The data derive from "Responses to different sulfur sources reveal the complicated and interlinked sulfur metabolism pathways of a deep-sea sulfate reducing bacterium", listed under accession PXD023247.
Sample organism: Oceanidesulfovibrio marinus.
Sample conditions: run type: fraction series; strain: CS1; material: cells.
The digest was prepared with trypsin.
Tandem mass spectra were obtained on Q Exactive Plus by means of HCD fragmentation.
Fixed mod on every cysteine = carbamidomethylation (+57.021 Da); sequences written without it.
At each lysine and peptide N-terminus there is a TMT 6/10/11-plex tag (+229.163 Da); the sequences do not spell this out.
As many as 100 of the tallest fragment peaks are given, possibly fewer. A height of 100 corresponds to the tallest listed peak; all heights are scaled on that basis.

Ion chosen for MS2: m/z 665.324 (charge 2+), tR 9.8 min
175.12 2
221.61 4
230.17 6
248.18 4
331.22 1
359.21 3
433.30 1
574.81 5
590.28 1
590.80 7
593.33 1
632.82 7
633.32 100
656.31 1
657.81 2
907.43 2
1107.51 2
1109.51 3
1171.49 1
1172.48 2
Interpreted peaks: 433.30 -> y2+, 593.33 -> y3+, 359.21 -> b1+, 590.28 -> b3+, 907.43 -> y6-CH4SO+, 331.22 -> a1+, 633.32 -> p-CH4SO++, 656.31 -> p-H2O++, 230.17 -> cleaved tag
Peptide call: ECAM[Oxidation]CGK
Certainty: very likely
Other candidates: n/a
Formula: C47[13C]8H94N12[15N]2O17S3; Monoisotopic mass: 1328.6293 Da; Intensity explained: 76%; Bond coverage: 4 of 6; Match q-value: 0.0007; Observed mass: 1328.633 Da; Residues the ladder does not order: C2-A3, G6-K7